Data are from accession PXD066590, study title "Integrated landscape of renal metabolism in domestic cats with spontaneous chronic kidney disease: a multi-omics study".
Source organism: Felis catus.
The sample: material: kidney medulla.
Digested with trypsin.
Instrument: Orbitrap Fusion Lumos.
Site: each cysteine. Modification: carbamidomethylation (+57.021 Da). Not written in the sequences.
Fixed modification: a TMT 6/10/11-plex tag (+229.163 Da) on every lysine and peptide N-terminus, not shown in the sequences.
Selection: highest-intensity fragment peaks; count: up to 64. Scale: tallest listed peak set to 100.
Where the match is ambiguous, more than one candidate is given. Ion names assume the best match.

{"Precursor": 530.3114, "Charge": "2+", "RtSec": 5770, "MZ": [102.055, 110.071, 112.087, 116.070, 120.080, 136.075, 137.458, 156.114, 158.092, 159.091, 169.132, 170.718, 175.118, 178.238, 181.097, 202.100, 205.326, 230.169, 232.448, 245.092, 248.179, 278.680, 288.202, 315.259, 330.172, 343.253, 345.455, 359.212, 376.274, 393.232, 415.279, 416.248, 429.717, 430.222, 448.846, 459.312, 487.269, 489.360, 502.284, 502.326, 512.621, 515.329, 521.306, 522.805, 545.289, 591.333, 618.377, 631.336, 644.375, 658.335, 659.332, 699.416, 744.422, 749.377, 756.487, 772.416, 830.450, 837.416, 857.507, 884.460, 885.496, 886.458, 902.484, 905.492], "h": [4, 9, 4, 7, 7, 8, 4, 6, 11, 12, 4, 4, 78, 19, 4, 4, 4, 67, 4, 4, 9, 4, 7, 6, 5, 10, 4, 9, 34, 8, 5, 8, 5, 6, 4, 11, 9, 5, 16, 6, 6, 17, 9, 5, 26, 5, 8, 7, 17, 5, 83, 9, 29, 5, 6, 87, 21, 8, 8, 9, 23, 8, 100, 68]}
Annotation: {"102.055": "imm E", "112.087": "imm R-17", "158.092": "y1-17", "159.091": "imm W", "175.118": "y1", "230.169": "cleaved tag", "288.202": "y2", "416.248": "b1", "515.329": "y5", "521.306": "prec-18^2+", "545.289": "b2", "644.375": "y6", "744.422": "a5", "772.416": "b5", "857.507": "a6", "885.496": "b6"}
Possible peptides: {"WEVGALR": "moderate"}
Measured neutral mass: 1058.608 Da